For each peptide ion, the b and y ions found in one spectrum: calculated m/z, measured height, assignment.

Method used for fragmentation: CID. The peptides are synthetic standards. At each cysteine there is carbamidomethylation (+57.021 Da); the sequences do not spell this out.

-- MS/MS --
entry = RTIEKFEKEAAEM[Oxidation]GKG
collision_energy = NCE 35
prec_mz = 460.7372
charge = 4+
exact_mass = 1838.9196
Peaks
131.081   1 <y3(2+)>
186.124   10 <b3(2+)>
204.134   4 <y2>
204.599   4 <y4(2+)>
210.131   1 <b5(3+)>
258.156   6 <b2>
259.154   4 <b6(3+)>
261.156   17 <y3>
269.121   4 <y5(2+)>
302.168   1 <b7(3+)>
304.639   7 <y6(2+)>
312.820   1 <y9(3+)>
340.158   2 <y7(2+)>
371.240   32 <b3>
387.880   26 <b9(3+)>
388.227   26 <b6(2+)>
408.191   39 <y4>
411.559   33 <b10(3+)>
435.238   31 <b11(3+)>
447.555   28 <y12(3+)>
452.748   12 <b7(2+)>
468.726   26 <y9(2+)>
478.253   15 <b12(3+)>
490.570   2 <y13(3+)>
500.283   83 <b4>
516.795   52 <b8(2+)>
527.264   20 <b13(3+)>
528.264   7 <y14(3+)>
533.248   24 <y10(2+)>
537.234   30 <y5>
546.271   12 <b14(3+)>
561.947   2 <y15(3+)>
581.317   16 <b9(2+)>
588.970   10 <b15(3+)>
606.782   100 <y11(2+)>
608.271   53 <y6>
616.835   27 <b10(2+)>
628.378   40 <b5>
652.354   23 <b11(2+)>
670.829   7 <y12(2+)>
679.308   12 <y7>
716.875   7 <b12(2+)>
735.351   1 <y13(2+)>
775.446   3 <b6>
790.393   3 <b13(2+)>
808.351   7 <y8>
818.904   3 <b14(2+)>
904.489   3 <b7>
936.445   1 <y9>
1032.584   1 <b8>
1065.488   1 <y10>

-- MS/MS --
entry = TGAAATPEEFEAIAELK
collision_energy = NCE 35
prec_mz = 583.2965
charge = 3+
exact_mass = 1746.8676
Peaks
230.114   3 <b3>
260.197   16 <y2>
287.184   3 <y5(2+)>
301.151   3 <b4>
322.703   7 <y6(2+)>
372.188   2 <b5>
387.224   9 <y7(2+)>
389.239   37 <y3>
460.277   100 <y4>
460.758   100 <y8(2+)>
473.235   1 <b6>
525.279   9 <y9(2+)>
570.288   57 <b7>
573.361   72 <y5>
589.801   1 <y10(2+)>
638.327   1 <y11(2+)>
644.398   89 <y6>
688.851   2 <y12(2+)>
724.369   1 <y13(2+)>
759.888   2 <y14(2+)>
773.440   33 <y7>
828.373   1 <b9>
920.509   10 <y8>
975.442   1 <b10>
1049.551   3 <y9>
1175.521   1 <b12>
1178.594   1 <y10>
1359.643   1 <b14>

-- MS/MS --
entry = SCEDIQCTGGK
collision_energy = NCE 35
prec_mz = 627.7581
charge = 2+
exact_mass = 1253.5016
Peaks
204.134   3 <y2>
248.070   31 <b2>
261.156   13 <y3>
362.203   21 <y4>
377.113   15 <b3>
382.192   1 <y7(2+)>
492.139   28 <b4>
504.227   4 <y9(2+)>
522.234   65 <y5>
584.242   9 <y10(2+)>
605.224   47 <b5>
650.293   90 <y6>
733.282   22 <b6>
763.377   29 <y7>
878.404   64 <y8>
893.313   11 <b7>
994.360   9 <b8>
1007.446   100 <y9>
1051.382   4 <b9>
1108.403   3 <b10>
1167.477   1 <y10>

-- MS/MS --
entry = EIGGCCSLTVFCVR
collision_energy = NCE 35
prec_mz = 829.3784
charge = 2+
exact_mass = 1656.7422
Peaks
243.134   1 <b2>
274.187   3 <y2>
300.155   1 <b3>
357.177   1 <b4>
434.218   31 <y3>
447.747   1 <y7(2+)>
491.263   1 <y8(2+)>
517.208   3 <b5>
571.278   1 <y9(2+)>
581.286   100 <y4>
651.294   4 <y10(2+)>
677.238   2 <b6>
679.804   3 <y11(2+)>
680.355   33 <y5>
708.315   28 <y12(2+)>
764.270   5 <b7>
781.403   55 <y6>
877.354   7 <b8>
894.487   15 <y7>
978.402   5 <b9>
981.519   20 <y8>
1077.470   12 <b10>
1141.549   18 <y9>
1224.539   7 <b11>
1301.580   3 <y10>
1358.601   2 <y11>
1384.569   2 <b12>
1415.623   5 <y12>
1483.638   4 <b13>
1528.707   1 <y13>

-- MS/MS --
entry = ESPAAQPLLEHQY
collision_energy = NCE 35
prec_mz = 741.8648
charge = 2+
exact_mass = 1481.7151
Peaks
217.082   1 <b2>
310.140   1 <y2>
314.135   1 <b3>
385.172   1 <b4>
447.199   7 <y3>
450.235   1 <y7(2+)>
456.209   5 <b5>
514.264   1 <y8(2+)>
576.241   8 <y4>
584.267   13 <b6>
585.301   3 <y10(2+)>
587.299   1 <b11(2+)>
633.828   100 <y11(2+)>
651.328   2 <b12(2+)>
677.344   2 <y12(2+)>
681.320   1 <b7>
689.325   11 <y5>
794.404   3 <b8>
802.409   1 <y6>
899.462   81 <y7>
907.488   4 <b9>
1027.521   15 <y8>
1036.531   3 <b10>
1098.558   6 <y9>
1169.595   1 <y10>
1173.590   1 <b11>
1266.648   1 <y11>
1301.648   1 <b12>

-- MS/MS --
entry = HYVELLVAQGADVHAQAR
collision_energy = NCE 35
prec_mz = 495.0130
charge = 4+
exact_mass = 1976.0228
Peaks
175.119   1 <y1>
223.130   1 <y4(2+)>
246.156   2 <y2>
265.124   1 <b4(2+)>
266.140   1 <y7(3+)>
291.659   1 <y5(2+)>
301.130   1 <b2>
321.666   1 <b5(2+)>
341.193   7 <y6(2+)>
351.513   6 <y10(3+)>
374.215   1 <y3>
375.192   26 <y11(3+)>
378.208   15 <b6(2+)>
398.707   2 <y7(2+)>
400.198   1 <b3>
408.214   30 <y12(3+)>
427.742   58 <b7(2+)>
434.225   10 <y8(2+)>
445.252   2 <y4>
445.909   6 <y13(3+)>
463.261   100 <b8(2+)>
483.604   7 <y14(3+)>
511.600   1 <b14(3+)>
526.765   53 <y10(2+)>
527.290   53 <b9(2+)>
529.241   2 <b4>
535.279   1 <b15(3+)>
559.641   1 <y16(3+)>
562.284   54 <y11(2+)>
577.965   1 <b16(3+)>
582.311   3 <y5>
591.319   2 <b11(2+)>
601.644   1 <b17(3+)>
611.818   38 <y12(2+)>
642.325   15 <b5>
648.833   2 <b12(2+)>
668.360   4 <y13(2+)>
681.379   1 <y6>
698.367   1 <b13(2+)>
724.902   1 <y14(2+)>
755.409   32 <b6>
789.423   1 <y15(2+)>
796.406   1 <y7>
802.415   1 <b15(2+)>
854.477   15 <b7>
866.444   1 <b16(2+)>
867.443   1 <y8>
920.489   1 <y17(2+)>
924.465   1 <y9>
925.514   2 <b8>
1110.594   1 <b10>